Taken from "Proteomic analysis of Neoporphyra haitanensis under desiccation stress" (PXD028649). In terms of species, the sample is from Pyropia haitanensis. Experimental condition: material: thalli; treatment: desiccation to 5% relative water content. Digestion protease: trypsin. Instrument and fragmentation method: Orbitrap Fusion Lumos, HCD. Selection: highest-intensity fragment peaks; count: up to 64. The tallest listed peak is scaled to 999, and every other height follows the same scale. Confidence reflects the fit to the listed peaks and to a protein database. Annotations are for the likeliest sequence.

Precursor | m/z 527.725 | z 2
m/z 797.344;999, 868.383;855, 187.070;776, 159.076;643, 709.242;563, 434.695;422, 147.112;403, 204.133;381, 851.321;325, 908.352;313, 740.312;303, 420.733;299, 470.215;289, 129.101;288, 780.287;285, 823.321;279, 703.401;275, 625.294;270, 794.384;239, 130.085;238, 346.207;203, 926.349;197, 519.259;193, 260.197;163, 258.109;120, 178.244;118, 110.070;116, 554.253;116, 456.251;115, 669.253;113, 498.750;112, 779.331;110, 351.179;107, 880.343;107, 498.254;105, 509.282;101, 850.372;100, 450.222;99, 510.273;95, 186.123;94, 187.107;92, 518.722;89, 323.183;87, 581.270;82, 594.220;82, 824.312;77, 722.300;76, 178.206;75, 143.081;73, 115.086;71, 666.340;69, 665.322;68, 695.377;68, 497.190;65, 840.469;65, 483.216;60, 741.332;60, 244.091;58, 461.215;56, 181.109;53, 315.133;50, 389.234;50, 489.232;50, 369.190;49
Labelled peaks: y1 +K (147.11) | y2 +G (204.13) | y4 +AA (346.21) | y5 +D(na) (483.22) | y6 +A (554.25) | y7 +A (625.29) | y8 +D (740.31) | y9 +G (797.34) | y10 +A (868.38) | y10^2 (434.70) | y11^2 +A (470.22) | b2 +DA (187.07) | b3 +A (258.11) | b4 +G (315.13) | b8 (709.24) | b9 +A (780.29) | b10 +A (851.32) | b11 +G (908.35) | y1-H2O (129.10) | y1-NH3 (130.09) | y2-H2O (186.12) | y2-NH3 (187.11) | y8-H2O (722.30) | y9-H2O (779.33) | y10-H2O (850.37) | y11-H2O^2 (461.22) | a2 (159.08) | a10 (823.32) | a11 (880.34) | precursor-H2O^2 (518.72) | AA-CO internal (115.09) | AA internal (143.08)
Sequences that fit:
1) DAAGDAADAAGK, carrying a sodium ion in place of a proton (+21.982 Da) at an undetermined site (90%)
Measured neutral mass: 1053.435 Da